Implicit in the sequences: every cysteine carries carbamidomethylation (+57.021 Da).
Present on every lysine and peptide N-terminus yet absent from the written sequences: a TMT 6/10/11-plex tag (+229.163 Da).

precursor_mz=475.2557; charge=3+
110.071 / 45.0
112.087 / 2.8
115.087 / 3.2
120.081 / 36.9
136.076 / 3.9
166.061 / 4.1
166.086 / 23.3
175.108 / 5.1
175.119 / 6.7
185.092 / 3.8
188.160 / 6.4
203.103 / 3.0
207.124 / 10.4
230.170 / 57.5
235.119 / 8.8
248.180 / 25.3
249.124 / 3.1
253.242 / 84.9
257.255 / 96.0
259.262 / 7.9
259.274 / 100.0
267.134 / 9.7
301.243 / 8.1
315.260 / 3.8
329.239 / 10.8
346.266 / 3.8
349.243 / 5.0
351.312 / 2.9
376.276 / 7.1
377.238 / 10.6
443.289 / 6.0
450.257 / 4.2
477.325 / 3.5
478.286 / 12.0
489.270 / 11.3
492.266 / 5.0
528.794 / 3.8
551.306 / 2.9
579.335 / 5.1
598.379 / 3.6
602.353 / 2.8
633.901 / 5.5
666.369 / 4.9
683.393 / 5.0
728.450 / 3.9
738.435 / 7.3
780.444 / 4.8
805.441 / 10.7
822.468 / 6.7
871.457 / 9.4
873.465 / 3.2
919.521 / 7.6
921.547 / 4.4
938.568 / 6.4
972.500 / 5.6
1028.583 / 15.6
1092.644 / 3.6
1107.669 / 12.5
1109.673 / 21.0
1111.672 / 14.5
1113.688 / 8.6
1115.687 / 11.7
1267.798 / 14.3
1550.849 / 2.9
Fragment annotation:
- 166.086: y1 +F
- 267.134: y2 +T
- 377.238: b1 +F
- 478.286: b2 +T
- 579.335: b3 +T
- 666.369: b4 +S
- 822.468: b5 +R
- 919.521: b6 +P
- 528.794: b7(2+) +H
- 249.124: y2-H2O
- 805.441: b5-NH3
- 349.243: a1
- 492.266: RPHT internal
- 110.071: imm. H
- 112.087: imm. R-NH3
- 120.081: imm. F
- 230.170: cleaved tag
Candidate: FTTSRPHTTF
Reliability: near certain
Could also be: -
Mods: only the fixed ones
Precursor mass error: -0.4 ppm
Intensity explained: 29%
Cleavages seen: 9 of 9
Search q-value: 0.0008
Protein: 60S ribosomal protein L18a (MGAL_10B061238, A0A8B6F3Z0)

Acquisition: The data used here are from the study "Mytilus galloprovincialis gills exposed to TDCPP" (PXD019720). This one is from Mytilus galloprovincialis. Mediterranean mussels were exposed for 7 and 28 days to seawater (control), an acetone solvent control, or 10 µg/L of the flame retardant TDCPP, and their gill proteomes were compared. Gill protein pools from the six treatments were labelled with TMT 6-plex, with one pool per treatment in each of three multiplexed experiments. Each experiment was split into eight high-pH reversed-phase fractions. Experimental condition: run type: fraction series; material: gills; mixed conditions: control, solvent control (acetone) and TDCPP 10 µg/L at 7 and 28 days; extract: high pH reversed-phase peptide fraction; fraction: fraction 8. The protease here was trypsin. Source instrument: LTQ Orbitrap Elite.